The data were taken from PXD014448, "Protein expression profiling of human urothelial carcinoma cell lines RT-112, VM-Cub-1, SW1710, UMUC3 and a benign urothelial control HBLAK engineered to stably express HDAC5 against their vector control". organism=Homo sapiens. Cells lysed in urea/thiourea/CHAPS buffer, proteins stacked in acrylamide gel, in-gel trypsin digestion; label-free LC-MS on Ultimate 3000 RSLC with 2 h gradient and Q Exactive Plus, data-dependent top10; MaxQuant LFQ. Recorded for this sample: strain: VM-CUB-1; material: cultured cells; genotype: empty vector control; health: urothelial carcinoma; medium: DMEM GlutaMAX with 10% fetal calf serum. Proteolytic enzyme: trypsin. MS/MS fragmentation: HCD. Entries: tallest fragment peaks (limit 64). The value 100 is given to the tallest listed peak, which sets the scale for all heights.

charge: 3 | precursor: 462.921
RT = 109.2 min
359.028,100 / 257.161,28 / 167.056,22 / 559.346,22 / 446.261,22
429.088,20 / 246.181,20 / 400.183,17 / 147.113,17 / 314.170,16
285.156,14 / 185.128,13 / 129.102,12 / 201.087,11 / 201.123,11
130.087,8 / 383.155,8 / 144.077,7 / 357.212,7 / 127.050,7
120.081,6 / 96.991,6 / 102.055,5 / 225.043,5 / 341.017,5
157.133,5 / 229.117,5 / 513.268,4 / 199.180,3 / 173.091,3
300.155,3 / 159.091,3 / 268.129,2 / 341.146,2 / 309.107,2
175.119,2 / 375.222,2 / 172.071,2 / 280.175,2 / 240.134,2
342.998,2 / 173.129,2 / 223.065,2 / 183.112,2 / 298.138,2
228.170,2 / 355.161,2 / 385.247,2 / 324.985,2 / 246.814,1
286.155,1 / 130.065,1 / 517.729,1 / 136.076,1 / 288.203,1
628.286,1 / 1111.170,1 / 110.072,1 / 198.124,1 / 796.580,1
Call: (cam)-NLDLDSIIAEVK
Assignment confidence: 0.85
Modified residues: carbamidomethylation on the N-terminus | Chemical formula: C60H103N15O22 | Cleavages seen: 9 of 11 | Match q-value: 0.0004 | Precursor neutral mass: 1385.741 Da | Residues the ladder does not order: D5-I7
Peak identities: [(102.055, "imm E"), (129.102, "y1-H2O"), (130.087, "y1-NH3"), (144.077, "a1"), (147.113, "y1"), (172.071, "b1"), (228.170, "y2-H2O"), (246.181, "y2"), (257.161, "a2"), (268.129, "b2-NH3"), (280.175, "y5++"), (285.156, "b2"), (300.155, "internal AEV"), (314.170, "internal IAE"), (357.212, "y3-H2O"), (375.222, "y3"), (383.155, "b3-NH3"), (385.247, "internal SIIA"), (400.183, "b3"), (446.261, "y4"), (513.268, "b4"), (559.346, "y5")]